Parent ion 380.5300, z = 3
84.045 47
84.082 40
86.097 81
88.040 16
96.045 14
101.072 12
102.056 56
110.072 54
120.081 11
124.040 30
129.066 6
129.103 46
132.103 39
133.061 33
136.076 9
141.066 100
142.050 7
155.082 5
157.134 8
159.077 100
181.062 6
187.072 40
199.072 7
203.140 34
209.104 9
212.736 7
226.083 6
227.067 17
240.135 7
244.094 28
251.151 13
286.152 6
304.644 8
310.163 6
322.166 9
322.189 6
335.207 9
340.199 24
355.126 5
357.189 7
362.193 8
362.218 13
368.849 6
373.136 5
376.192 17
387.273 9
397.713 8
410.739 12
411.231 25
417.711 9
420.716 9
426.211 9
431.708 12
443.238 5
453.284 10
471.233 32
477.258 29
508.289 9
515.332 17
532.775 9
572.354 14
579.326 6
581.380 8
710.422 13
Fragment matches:
ion	m/z
y1	132.103
y2	203.140
y3	340.199
y4	453.284
y5	581.380
y6	710.422
y8(2+)	477.258
b2	187.072
y3-18	322.189
y7-18(2+)	410.739
y7-17(2+)	411.231
y9-18(2+)	532.775
a2	159.077
int. EDQ-18	355.126
int. EDQ	373.136
int. EKIH	508.289
Imm-E-18	84.045
Imm-K-17	84.082
Imm-L/I	86.097
Imm-D	88.040
Imm-Q	101.072
Imm-E	102.056
Imm-H	110.072
Top hit: GEDQEKIHAL
Confidence: confident
Intensity explained: 53%
Bonds covered: 7 of 9
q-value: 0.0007
Species: Homo sapiens
Neutral mass: 1138.568 Da

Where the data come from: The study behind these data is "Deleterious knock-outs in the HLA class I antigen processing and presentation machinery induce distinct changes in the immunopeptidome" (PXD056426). Source organism: Homo sapiens. Recorded for this sample: strain: HAP1; material: cultured cells; extract: HLA class I immunopeptides (W6/32 immunoprecipitation). Data were acquired on peptides that had not been treated with a protease. Acquisition details: instrument Q Exactive HF, fragmentation HCD.